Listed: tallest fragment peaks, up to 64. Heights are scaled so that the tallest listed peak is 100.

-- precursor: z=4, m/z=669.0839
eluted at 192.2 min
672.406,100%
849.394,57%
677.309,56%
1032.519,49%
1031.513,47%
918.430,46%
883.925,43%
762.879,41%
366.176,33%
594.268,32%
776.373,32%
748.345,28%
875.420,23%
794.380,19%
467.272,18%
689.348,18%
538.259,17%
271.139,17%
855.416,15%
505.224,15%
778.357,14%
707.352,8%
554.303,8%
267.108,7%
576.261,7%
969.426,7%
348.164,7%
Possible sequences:
1) HEVPMLSLGNAFEEADLREFGRR (probable, 90%)
Theoretical neutral mass: 2672.3129 Da; Precursor error: -2.4 ppm; Matched intensity: 52%; Cleavages seen: 10 of 22; Protein's organism: Pseudomonas putida; Residues whose order the peaks leave open: H1-E2, P4-M5, N10-A11, E13-D16, L17-R23
Fragment ions: 267.108 -> b2, 348.164 -> b3-H2O, 366.176 -> b3, 467.272 -> y7^2, 576.261 -> b5-H2O, 594.268 -> b5, 689.348 -> y11^2, 707.352 -> b6, 762.879 -> y12^2, 776.373 -> b7-H2O, 794.380 -> b7, 855.416 -> y14^2, 875.420 -> y15-NH3^2, 883.925 -> y15^2, 918.430 -> b17-H2O^2, 1031.513 -> y18-H2O^2

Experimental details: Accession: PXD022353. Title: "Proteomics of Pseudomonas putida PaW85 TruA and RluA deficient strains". Source organism: Pseudomonas putida KT2440. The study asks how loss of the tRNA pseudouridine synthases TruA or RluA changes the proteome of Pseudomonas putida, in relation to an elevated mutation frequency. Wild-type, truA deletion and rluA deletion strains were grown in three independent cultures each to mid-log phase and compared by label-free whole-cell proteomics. Experimental condition: strain: PaW85 (KT2440 isogenic); material: whole cells; genotype: rluA deletion; medium: M9 glucose + casamino acids; time: mid-log phase. The digest was prepared with trypsin. Data were collected on LTQ Orbitrap XL.